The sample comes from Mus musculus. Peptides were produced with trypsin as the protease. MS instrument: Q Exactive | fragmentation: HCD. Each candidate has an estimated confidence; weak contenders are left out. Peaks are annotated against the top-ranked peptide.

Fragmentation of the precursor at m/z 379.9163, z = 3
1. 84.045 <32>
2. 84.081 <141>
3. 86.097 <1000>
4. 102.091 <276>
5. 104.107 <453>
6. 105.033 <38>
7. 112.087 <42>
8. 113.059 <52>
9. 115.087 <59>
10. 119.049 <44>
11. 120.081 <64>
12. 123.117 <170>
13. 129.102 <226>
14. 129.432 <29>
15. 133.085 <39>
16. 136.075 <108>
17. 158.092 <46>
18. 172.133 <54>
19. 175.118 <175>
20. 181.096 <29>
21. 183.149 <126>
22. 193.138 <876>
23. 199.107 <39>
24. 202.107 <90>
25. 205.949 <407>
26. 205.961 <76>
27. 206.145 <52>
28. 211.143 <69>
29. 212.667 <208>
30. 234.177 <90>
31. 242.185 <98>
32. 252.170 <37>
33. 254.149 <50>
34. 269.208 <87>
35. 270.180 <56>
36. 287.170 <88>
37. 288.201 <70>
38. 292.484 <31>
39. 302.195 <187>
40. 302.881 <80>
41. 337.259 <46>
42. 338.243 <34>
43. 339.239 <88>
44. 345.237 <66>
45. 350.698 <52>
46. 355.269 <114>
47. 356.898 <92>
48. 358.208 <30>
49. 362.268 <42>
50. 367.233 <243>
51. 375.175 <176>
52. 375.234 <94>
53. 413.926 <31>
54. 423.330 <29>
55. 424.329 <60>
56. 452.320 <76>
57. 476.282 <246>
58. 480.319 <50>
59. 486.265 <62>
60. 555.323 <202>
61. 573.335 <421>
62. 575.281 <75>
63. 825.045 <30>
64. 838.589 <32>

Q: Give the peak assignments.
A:
y1 175.118
y2 288.201
y3 375.234
y4 476.282
y5 573.335
y5(2+) 287.170
b2 242.185
b3 355.269
b4 452.320
y1-17 158.092
y3-17 358.208
y5-18 555.323
b3-18 337.259
b3-17 338.243
a4 424.329
internal-KIP 339.239
imm. K-17 84.081
imm. L/I 86.097
imm. R-17 112.087

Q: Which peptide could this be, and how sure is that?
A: IKIPIPTSLR
Match probability: 0.99
Runners-up: none close

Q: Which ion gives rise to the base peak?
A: That peak, m/z 86.097, is imm. L/I: the immonium ion of leucine or isoleucine.

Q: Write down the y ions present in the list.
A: y1, y2, y3, y4 and y5.

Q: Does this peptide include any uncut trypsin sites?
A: Yes, 1: after K2.